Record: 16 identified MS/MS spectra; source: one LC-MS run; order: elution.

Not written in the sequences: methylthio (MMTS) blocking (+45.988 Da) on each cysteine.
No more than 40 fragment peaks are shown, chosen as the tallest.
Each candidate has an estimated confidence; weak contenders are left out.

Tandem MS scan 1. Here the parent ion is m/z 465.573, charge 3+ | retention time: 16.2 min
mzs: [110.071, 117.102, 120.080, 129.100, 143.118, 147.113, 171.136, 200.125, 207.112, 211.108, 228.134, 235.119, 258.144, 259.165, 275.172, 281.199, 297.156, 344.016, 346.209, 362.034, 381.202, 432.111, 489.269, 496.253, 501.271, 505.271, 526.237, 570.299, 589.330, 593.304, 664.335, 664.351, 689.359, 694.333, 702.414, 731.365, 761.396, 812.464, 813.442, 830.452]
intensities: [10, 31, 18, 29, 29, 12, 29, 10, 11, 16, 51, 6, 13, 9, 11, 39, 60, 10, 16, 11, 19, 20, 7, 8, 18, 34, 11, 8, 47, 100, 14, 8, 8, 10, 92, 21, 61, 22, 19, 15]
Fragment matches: 501.271 [y4], 258.144 [y2-NH3], 147.113 [y1], 526.237 [b4], 275.172 [y2], 110.071 [imm. H], 694.333 [b6], 496.253 [b9++], 235.119 [b2]
Assignment: PHQYPALSPEQK, probability 90%
PTMs: none
Molecular formula: C63H95N17O19
Backbone bonds with an ion: 7 of 11
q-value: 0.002
Residues whose order the peaks leave open: P1-H2, Q3-Y4, P5-A6, L7-S8

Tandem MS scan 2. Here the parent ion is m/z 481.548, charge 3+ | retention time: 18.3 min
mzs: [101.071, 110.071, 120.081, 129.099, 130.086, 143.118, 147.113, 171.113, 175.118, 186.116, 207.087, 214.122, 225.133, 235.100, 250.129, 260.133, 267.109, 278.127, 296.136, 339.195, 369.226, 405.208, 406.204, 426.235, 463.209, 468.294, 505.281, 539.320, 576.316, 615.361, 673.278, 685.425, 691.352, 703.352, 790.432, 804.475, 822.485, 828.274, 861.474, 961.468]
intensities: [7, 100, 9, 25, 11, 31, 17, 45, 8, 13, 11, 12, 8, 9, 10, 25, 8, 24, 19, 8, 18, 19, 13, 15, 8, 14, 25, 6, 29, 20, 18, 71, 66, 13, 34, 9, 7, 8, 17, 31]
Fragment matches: 110.071 [imm. H], 615.361 [y5], 369.226 [y3], 468.294 [y4], 120.081 [imm. F], 267.109 [b2], 828.274 [b7], 175.118 [y1]
Assignment: HETCSSHFVPPR, probability 90%
PTMs: only the fixed ones
Molecular formula: C61H91N19O18S2
Backbone bonds with an ion: 5 of 11
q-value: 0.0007
Residues whose order the peaks leave open: H1-E2, T3-H7

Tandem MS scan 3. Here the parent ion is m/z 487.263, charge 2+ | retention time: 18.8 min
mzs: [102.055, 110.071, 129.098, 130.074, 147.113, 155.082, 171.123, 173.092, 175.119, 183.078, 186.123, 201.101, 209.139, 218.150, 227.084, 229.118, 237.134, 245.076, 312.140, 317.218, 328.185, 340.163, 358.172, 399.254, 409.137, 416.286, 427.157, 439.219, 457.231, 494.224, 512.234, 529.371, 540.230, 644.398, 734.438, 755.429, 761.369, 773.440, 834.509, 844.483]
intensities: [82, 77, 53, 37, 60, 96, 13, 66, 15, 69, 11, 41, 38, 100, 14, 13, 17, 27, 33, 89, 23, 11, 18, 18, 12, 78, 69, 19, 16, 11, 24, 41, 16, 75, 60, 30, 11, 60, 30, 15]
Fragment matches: 218.150 [y2], 317.218 [y3], 102.055 [a1], 416.286 [y4], 644.398 [y6], 183.078 [b2-H2O], 173.092 [a2], 773.440 [y7], 147.113 [y1], 529.371 [y5], 755.429 [y7-H2O], 245.076 [internal ED], 328.185 [internal DIV], 540.230 [b5-H2O], 457.231 [internal EDIV], 844.483 [y8], 229.118 [internal DI]
Assignment: EAEDIVVAK, probability 99%
PTMs: none
Molecular formula: C42H72N10O16
Backbone bonds with an ion: 8 of 8
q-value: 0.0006
Residues whose order the peaks leave open: none

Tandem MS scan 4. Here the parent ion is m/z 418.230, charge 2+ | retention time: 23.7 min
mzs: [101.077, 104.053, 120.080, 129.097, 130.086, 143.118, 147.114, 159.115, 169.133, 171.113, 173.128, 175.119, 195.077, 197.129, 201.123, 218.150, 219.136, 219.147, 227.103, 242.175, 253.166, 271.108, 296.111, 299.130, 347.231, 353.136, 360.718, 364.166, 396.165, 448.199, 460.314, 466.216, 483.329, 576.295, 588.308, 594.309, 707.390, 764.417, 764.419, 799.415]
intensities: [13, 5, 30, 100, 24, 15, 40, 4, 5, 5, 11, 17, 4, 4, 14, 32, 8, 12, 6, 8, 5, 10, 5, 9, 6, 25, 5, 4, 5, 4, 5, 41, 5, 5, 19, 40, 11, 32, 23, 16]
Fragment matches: 466.216 [y4], 147.114 [y1], 594.309 [y5], 764.417 [y7], 353.136 [y3], 130.086 [y1-NH3], 707.390 [y6], 296.111 [y2], 483.329 [b5]
Assignment: AGLKLGCK, probability 99%
PTMs: only the fixed ones
Molecular formula: C35H66N10O9S2
Backbone bonds with an ion: 7 of 7
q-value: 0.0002
Residues whose order the peaks leave open: none

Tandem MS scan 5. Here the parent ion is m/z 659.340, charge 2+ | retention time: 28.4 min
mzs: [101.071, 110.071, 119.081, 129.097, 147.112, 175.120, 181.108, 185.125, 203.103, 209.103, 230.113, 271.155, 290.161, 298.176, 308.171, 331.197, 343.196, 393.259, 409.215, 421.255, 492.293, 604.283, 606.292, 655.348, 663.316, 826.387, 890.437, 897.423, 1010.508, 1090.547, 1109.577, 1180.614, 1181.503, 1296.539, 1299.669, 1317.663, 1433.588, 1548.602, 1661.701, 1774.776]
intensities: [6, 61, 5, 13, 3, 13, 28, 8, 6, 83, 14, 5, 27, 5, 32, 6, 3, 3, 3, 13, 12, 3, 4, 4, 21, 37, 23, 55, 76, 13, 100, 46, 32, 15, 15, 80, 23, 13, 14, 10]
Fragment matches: 1109.577 [y10], 209.103 [b2], 1010.508 [y9], 110.071 [imm. H], 897.423 [y8], 1180.614 [y11], 826.387 [y7], 308.171 [b3], 181.108 [a2], 290.161 [b3-H2O], 421.255 [b4], 175.120 [y1], 492.293 [b5], 393.259 [a4]
Assignment: HAVLAYGSMVNR, probability 99%
PTMs: none
Molecular formula: C57H92N18O16S
Backbone bonds with an ion: 6 of 11
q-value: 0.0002
Residues whose order the peaks leave open: Y6-N11

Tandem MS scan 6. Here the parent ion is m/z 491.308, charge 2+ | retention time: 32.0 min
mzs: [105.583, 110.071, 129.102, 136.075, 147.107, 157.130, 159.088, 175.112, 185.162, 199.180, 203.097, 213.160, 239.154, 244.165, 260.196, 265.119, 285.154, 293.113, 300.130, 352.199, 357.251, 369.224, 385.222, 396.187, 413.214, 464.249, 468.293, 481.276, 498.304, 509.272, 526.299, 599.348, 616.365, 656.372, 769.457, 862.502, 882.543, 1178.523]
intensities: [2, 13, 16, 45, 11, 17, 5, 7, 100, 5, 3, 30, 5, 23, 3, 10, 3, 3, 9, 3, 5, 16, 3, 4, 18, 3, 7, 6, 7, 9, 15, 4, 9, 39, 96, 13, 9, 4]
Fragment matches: 185.162 [a2], 769.457 [y7], 656.372 [y6], 213.160 [b2], 244.165 [y2], 413.214 [internal LGNQ], 129.102 [y1-H2O], 882.543 [y8], 300.130 [internal GNQ], 357.251 [y3], 599.348 [y5], 285.154 [internal LGN]
Assignment: VILGNQLPK, probability 99%
PTMs: none
Molecular formula: C45H80N12O12
Backbone bonds with an ion: 6 of 8
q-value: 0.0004
Residues whose order the peaks leave open: N5-Q6, P8-K9

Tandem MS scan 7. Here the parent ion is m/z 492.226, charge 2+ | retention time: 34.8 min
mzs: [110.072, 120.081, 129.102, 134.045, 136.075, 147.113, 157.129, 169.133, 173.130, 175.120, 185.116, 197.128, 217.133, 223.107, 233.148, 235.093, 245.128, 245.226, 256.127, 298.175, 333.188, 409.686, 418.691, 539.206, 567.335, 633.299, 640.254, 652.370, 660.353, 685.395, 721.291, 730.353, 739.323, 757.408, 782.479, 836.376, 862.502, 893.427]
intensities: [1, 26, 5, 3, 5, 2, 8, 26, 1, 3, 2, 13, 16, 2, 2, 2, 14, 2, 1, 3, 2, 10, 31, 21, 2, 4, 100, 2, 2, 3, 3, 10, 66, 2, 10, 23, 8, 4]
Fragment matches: 640.254 [y6], 739.323 [y7], 418.691 [y8++], 169.133 [internal PV-CO], 120.081 [imm. F], 836.376 [y8], 539.206 [y5], 217.133 [a2], 245.128 [b2], 197.128 [internal PV], 409.686 [y8-H2O++], 175.120 [y1], 298.175 [internal PVT], 333.188 [y3]
Assignment: FPVTGCGTR, probability 99%
PTMs: only the fixed ones
Molecular formula: C41H66N12O12S2
Backbone bonds with an ion: 6 of 8
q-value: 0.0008
Residues whose order the peaks leave open: G5-C6, G7-T8

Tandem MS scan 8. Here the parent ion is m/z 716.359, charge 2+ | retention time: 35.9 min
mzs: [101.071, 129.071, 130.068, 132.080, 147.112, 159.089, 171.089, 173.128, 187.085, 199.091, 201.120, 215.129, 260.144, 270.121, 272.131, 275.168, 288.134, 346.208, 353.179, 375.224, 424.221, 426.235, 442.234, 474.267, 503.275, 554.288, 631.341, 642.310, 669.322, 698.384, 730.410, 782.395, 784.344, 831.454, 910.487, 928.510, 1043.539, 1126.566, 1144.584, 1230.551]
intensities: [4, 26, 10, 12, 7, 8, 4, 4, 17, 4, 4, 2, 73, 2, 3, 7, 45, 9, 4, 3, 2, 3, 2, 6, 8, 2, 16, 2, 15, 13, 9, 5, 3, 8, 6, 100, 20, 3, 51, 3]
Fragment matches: 928.510 [y8], 1144.584 [y10], 288.134 [b2], 1043.539 [y9], 631.341 [y5], 669.322 [internal PTVQQD], 730.410 [y6], 831.454 [y7], 159.089 [imm. W], 147.112 [y1], 101.071 [imm. Q], 426.235 [internal PTVQ], 1126.566 [y10-H2O], 375.224 [y3], 270.121 [b2-H2O]
Assignment: TWTDPTVQQDIK, probability 99%
PTMs: none
Molecular formula: C63H98N16O22
Backbone bonds with an ion: 8 of 11
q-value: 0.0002
Residues whose order the peaks leave open: T1-W2, D10-I11

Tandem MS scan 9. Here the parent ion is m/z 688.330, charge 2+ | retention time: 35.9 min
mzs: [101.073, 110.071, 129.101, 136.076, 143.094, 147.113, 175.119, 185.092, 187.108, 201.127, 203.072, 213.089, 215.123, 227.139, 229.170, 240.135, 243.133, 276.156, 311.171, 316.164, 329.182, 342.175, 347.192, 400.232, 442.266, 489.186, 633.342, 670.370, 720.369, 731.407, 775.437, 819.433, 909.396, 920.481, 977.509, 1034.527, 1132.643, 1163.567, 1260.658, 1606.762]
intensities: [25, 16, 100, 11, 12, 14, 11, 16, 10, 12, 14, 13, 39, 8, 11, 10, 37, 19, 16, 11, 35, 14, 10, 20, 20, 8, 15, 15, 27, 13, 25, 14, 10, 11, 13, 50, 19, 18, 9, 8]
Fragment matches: 1034.527 [y10], 720.369 [y6], 1163.567 [y11], 185.092 [a2], 633.342 [y5], 819.433 [y7], 213.089 [b2], 977.509 [y9], 920.481 [y8], 175.119 [y1]
Assignment: DPEGGTVSPDFVR, probability 99%
PTMs: none
Molecular formula: C59H90N16O22
Backbone bonds with an ion: 8 of 12
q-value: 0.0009
Residues whose order the peaks leave open: D1-P2, P9-V12

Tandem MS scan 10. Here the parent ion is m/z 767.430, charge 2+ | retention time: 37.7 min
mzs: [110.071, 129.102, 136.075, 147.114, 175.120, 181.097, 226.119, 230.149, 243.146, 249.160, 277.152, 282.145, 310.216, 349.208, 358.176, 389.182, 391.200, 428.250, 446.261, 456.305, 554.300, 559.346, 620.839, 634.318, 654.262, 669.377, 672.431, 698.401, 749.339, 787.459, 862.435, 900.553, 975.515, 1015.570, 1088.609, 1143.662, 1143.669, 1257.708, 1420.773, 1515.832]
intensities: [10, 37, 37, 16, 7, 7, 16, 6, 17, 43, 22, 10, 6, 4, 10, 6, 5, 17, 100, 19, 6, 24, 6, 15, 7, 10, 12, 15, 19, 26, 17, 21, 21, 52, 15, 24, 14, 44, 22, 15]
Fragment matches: 446.261 [y4], 1015.570 [y9], 1257.708 [y11], 249.160 [a2], 129.102 [y1-H2O], 136.075 [imm. Y], 787.459 [y7], 559.346 [y5], 1143.662 [y10], 1420.773 [y12], 277.152 [b2], 900.553 [y8], 975.515 [b8], 428.250 [y4-H2O], 243.146 [internal NK], 862.435 [b7], 147.114 [y1], 1088.609 [b9], 634.318 [b5], 672.431 [y6], 358.176 [internal NKD], 620.839 [y11-NH3++], 230.149 [y2-H2O], 391.200 [b3], 349.208 [y3]
Assignment: IYNKDIDILPTTK, probability 99%
PTMs: none
Molecular formula: C70H116N16O22
Backbone bonds with an ion: 11 of 12
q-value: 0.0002
Residues whose order the peaks leave open: none

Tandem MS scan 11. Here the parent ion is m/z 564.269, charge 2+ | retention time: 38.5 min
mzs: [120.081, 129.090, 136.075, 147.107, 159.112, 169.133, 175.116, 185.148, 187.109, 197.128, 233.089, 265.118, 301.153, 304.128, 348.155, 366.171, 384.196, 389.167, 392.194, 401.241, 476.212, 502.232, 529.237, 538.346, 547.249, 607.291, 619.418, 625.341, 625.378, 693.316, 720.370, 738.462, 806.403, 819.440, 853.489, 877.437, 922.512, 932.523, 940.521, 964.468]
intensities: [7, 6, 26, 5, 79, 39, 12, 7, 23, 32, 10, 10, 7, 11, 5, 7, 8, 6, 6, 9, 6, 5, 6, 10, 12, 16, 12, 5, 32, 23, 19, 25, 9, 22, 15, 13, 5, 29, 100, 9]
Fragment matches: 136.075 [imm. Y], 693.316 [y6], 877.437 [y8], 175.116 [y1], 304.128 [b3-H2O], 233.089 [b2-H2O], 964.468 [y9], 806.403 [y7]
Assignment: YSAICAQAVR, probability 99%
PTMs: only the fixed ones
Molecular formula: C47H78N14O14S2
Backbone bonds with an ion: 5 of 9
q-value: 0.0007
Residues whose order the peaks leave open: C5-V9
Another precursor seems to contribute: SVSDISHLIR/2 at m/z 563.81, with 187.109 [b2], 389.167 [b4], 538.346 [y4], 625.378 [y5], 738.462 [y6], 853.489 [y7], 940.521 [y8]

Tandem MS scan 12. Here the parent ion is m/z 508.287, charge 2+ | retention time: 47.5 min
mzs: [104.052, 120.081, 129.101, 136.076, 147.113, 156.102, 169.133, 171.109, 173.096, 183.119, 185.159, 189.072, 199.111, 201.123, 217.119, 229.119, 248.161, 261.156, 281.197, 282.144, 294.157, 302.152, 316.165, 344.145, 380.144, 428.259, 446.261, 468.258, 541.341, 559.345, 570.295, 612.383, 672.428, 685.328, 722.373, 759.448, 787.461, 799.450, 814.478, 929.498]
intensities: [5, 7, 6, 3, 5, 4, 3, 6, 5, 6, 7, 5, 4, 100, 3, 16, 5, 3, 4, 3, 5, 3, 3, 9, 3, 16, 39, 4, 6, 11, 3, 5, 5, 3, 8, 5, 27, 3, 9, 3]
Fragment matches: 201.123 [a2], 446.261 [y4], 787.461 [y7], 229.119 [b2], 559.345 [y5], 344.145 [b3], 129.101 [y1-H2O], 147.113 [y1], 248.161 [y2], 672.428 [y6]
Assignment: DIDILPTTK, probability 99%
PTMs: none
Molecular formula: C45H78N10O16
Backbone bonds with an ion: 6 of 8
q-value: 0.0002
Residues whose order the peaks leave open: D1-I2, P6-T7

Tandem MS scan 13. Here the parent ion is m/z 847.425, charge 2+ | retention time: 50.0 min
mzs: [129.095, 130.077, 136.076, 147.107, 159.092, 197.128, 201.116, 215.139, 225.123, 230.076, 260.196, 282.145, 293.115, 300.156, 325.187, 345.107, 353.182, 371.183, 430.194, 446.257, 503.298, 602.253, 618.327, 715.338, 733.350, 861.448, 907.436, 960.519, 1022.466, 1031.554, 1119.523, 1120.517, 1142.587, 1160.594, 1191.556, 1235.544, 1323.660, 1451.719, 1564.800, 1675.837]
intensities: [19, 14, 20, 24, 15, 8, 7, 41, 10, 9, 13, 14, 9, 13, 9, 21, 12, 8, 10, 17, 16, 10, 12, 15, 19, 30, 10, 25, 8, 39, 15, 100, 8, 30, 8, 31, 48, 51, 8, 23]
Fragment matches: 1451.719 [y13], 1323.660 [y11], 215.139 [a2], 1031.554 [y9], 1160.594 [y10], 861.448 [y7], 960.519 [y8], 136.076 [imm. Y], 733.350 [y6], 503.298 [y4], 159.092 [imm. W], 715.338 [y6-H2O], 282.145 [b3-H2O], 260.196 [y2], 300.156 [b3], 618.327 [y5], 353.182 [b4-H2O], 225.123 [b2-H2O], 293.115 [internal YE], 1564.800 [y14], 1191.556 [b11], 1142.587 [y10-H2O]
Assignment: EIGAYEAVKDDGWLK, probability 99%
PTMs: none
Molecular formula: C77H116N18O25
Backbone bonds with an ion: 12 of 14
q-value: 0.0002
Residues whose order the peaks leave open: G12-W13, L14-K15

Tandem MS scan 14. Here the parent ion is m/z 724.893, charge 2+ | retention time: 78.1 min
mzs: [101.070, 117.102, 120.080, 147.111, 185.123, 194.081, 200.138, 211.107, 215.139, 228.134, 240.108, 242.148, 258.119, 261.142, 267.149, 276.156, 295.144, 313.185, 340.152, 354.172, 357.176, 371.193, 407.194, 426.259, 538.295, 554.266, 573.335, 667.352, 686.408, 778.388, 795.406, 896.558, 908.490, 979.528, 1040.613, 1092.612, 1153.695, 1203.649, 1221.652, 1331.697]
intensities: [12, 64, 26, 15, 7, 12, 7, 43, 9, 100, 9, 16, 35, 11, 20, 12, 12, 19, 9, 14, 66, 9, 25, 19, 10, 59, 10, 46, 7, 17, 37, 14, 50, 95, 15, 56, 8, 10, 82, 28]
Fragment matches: 228.134 [b2], 979.528 [y8], 1221.652 [y10], 357.176 [b3], 554.266 [y4], 1092.612 [y9], 908.490 [y7], 667.352 [y5], 211.107 [b2-NH3], 795.406 [y6], 1331.697 [y11-H2O], 120.080 [imm. F], 407.194 [y3], 313.185 [internal ALQ], 242.148 [internal LQ], 147.111 [y1], 276.156 [y2], 101.070 [imm. Q], 1203.649 [y10-H2O], 538.295 [y9-NH3++], 340.152 [b3-NH3], 371.193 [internal QEI], 200.138 [a2]
Assignment: VQEIALQIFMEK, probability 99%
PTMs: none
Molecular formula: C66H109N15O19S
Backbone bonds with an ion: 10 of 11
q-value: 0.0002
Residues whose order the peaks leave open: V1-Q2

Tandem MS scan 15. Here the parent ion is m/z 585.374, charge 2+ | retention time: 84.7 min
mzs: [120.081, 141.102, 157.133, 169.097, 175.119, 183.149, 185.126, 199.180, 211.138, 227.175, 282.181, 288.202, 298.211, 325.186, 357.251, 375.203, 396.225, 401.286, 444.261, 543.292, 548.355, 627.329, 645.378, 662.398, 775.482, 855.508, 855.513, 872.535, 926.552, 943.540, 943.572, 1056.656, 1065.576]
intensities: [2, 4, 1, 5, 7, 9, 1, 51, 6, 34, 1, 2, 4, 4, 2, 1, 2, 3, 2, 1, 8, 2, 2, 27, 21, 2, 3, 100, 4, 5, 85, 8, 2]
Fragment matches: 872.535 [y7], 943.572 [y8], 199.180 [a2], 227.175 [b2], 662.398 [y5], 775.482 [y6], 548.355 [y4], 1056.656 [y9], 175.119 [y1], 169.097 [internal AP], 325.186 [internal PLN], 141.102 [internal AP-CO], 298.211 [b3], 926.552 [y8-NH3], 401.286 [y3], 855.508 [y7-NH3], 288.202 [y2], 120.081 [imm. F], 396.225 [internal APLN], 375.203 [internal LNF], 282.181 [internal IAP], 185.126 [internal IA], 157.133 [internal IA-CO]
Assignment: IIAPLNFIIR, probability 99%
PTMs: none
Molecular formula: C57H96N14O12
Backbone bonds with an ion: 9 of 9
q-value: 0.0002
Residues whose order the peaks leave open: none

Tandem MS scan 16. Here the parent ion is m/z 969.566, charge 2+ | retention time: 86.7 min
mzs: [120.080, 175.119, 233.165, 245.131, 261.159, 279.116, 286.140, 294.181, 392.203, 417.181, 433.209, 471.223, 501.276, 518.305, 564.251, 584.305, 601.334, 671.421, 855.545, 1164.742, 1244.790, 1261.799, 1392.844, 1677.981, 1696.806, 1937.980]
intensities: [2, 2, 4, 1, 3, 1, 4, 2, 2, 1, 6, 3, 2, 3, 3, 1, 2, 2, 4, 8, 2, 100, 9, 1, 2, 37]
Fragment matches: 1261.799 [y12], 1392.844 [y13], 1164.742 [y11], 433.209 [b4], 855.545 [y8], 233.165 [a2], 286.140 [internal LGD], 261.159 [b2], 671.421 [y6], 120.080 [imm. F], 175.119 [y1], 294.181 [internal PPV], 245.131 [internal LM], 417.181 [internal GDLM], 1677.981 [y16]
Assignment: FLGDLMPPVLAIIAQAIR, probability 90%
PTMs: none
Molecular formula: C91H152N22O22S
Backbone bonds with an ion: 8 of 17
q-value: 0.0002
Residues whose order the peaks leave open: F1-L2, G3-D4, P8-L10, A11-I12, I13-I17

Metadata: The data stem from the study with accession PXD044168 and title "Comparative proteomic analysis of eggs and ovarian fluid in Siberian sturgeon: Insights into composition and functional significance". The sample was obtained from Acipenser baerii. Comparative proteomic study of eggs and ovarian fluid collected from the same five hormonally stimulated Siberian sturgeon females in the spawning season. The aim was to characterise the protein composition of both materials and identify differentially abundant proteins and their functions. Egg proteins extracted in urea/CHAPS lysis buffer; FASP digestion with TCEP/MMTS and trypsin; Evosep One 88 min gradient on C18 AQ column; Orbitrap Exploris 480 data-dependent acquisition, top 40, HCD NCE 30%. Protease for the digest: trypsin. The spectra were recorded on Orbitrap Exploris 480.